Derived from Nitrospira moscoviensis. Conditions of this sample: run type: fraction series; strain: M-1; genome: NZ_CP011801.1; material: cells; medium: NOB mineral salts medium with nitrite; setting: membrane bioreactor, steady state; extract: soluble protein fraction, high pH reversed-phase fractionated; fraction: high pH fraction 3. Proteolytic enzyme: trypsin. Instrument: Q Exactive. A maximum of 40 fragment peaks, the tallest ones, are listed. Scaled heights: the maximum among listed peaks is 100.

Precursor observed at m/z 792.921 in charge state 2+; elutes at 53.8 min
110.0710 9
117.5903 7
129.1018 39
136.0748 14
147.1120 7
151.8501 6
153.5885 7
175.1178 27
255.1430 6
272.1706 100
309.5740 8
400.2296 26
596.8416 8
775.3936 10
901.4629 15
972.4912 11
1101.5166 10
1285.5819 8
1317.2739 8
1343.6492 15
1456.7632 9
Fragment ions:
175.1178 y1 +R
400.2296 y4 +PGA
901.4629 y8
972.4912 y9 +A
1101.5166 y10 +E
1343.6492 y12 +LE
1456.7632 y13 +I
Assignment: KILEEAMQLEPGAR - almost certain, 99%
Share of listed intensity explained: 32% | Backbone bonds with an ion: 7 of 13 | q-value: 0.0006 | Protein match: Addiction module antitoxin RelB (NITMOv2_1884, A0A0K2GBQ8) | Protein positions: 7-20 | Species: Nitrospira moscoviensis | Precursor neutral mass: 1583.827 Da | Residues the ladder does not order: L3-E4, M7-E10, P11-A13